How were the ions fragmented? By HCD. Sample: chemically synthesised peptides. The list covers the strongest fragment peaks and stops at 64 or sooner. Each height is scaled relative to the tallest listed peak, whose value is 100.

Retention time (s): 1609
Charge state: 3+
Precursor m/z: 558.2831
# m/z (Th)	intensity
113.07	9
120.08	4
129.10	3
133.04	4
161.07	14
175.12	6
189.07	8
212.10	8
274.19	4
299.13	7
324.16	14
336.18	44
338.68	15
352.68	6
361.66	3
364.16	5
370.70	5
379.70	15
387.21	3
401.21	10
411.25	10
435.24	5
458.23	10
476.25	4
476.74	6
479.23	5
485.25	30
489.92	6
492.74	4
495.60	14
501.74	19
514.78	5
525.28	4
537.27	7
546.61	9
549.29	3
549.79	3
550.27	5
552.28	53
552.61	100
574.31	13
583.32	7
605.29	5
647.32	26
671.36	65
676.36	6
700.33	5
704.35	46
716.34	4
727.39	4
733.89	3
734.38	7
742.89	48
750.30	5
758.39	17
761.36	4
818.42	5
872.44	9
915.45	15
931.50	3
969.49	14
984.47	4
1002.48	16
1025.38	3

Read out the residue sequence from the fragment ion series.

Given a precursor m/z of 558.2831 and a charge of 3+, the neutral mass equals 1671.827 Da.

y ions: C-terminus first, starting mass water plus a proton (19.018):
y1 175.12: +156.10 = R
y2 274.19: +99.07 = V
y3 411.25: +137.06 = H
y4 574.31: +163.06 = Y
y5 671.36: +97.05 = P
y6 758.39: +87.03 = S
y7 872.44: +114.05 = N
y8 969.49: +97.05 = P
Taking the last y ion from MH+ leaves 703.34 = an open gap

b ions in order from the N-terminus, measured from a proton (1.007):
b2 189.07: +188.06 = perhaps G + M, or S + T (order unknown)
b(n) 605.29: +416.22 = an open gap
b(n) 704.35: +99.06 = V
b(n) 915.45: +211.10 = perhaps N + P (order unknown)
b(n) 1002.48: +87.03 = S

Result: [gap 188.06][gap 416.22]VPNSPYHVR, incomplete where a mass is shown.

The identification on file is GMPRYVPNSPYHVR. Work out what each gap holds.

188.06 Da is GM, whose residues add up to 188.062.
416.22 Da is PRY, whose residues add up to 416.217.
Whole peptide: calculated 1671.830 Da, measured 1671.827.

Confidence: 0.99
Peaks accounted for:
ion	m/z
p-NH3+++	552.61
y5	671.36
p-H2O+++	552.28
y12++	742.89
b6	704.35
y5++	336.18
y8++	485.25
b9++	501.74
y6	758.39
b9	1002.48
y6++	379.70
b8	915.45
y12+++	495.60
a2	161.07
y8	969.49
y4	574.31
b7++	401.21
y3	411.25
b8++	458.23
y7	872.44
internal PN	212.10
b2	189.07
y12-NH3++	734.38
internal PNS	299.13
b6++	352.68
y8-NH3++	476.74
y1	175.12
a6	676.36
b10++	550.27
b5	605.29
y6-H2O++	370.70
b12++	700.33
y2	274.19
internal PRYVPN	727.39
b9-H2O++	492.74
y8-H2O++	476.25
b9-H2O	984.47
y12-H2O++	733.89